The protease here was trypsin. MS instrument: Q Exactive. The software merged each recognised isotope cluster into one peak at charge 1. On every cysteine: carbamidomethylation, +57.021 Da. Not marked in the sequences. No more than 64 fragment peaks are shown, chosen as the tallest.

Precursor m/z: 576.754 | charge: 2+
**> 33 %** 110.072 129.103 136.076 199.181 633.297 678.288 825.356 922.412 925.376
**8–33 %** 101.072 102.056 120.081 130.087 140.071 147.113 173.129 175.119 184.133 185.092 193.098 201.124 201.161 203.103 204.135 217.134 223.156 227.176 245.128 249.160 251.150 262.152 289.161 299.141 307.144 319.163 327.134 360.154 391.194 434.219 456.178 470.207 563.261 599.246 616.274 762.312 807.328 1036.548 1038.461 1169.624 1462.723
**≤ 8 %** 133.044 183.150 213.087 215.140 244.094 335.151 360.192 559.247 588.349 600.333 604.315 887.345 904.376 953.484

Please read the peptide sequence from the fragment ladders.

Given a precursor m/z of 576.754 and a charge of 2+, the neutral mass equals 1151.493 Da.

From a start of water plus a proton (19.018), the y ions read from the C-terminal end:
y1 175.119: +156.101 = R
y2 335.151: +160.032 = C(+57.02)
y3 434.219: +99.068 = V
y4 563.261: +129.042 = E
y5 678.288: +115.027 = D
y6 825.356: +147.068 = F
y7 922.412: +97.056 = P
Gap between the last y ion and the whole peptide (MH+): 230.09 = a gap that fits E + T (order open)

Putting the steps together: <gap 230.09>PFDEVCR. This is not a full sequence.

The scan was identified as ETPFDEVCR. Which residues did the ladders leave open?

230.09: ET, 230.090 by calculation
The whole peptide comes to 1151.492 Da, against 1151.493 measured.

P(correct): 99%
Assigned peaks: 102.056 is a(1)+, 120.081 is F immonium, 133.044 is C(cam) immonium, 175.119 is y(1)+, 203.103 is a(2)+, 213.087 is b(2)-H2O+, 335.151 is y(2)+, 360.154 is PFD internal, 434.219 is y(3)+, 563.261 is y(4)+, 678.288 is y(5)+, 825.356 is y(6)+, 922.412 is y(7)+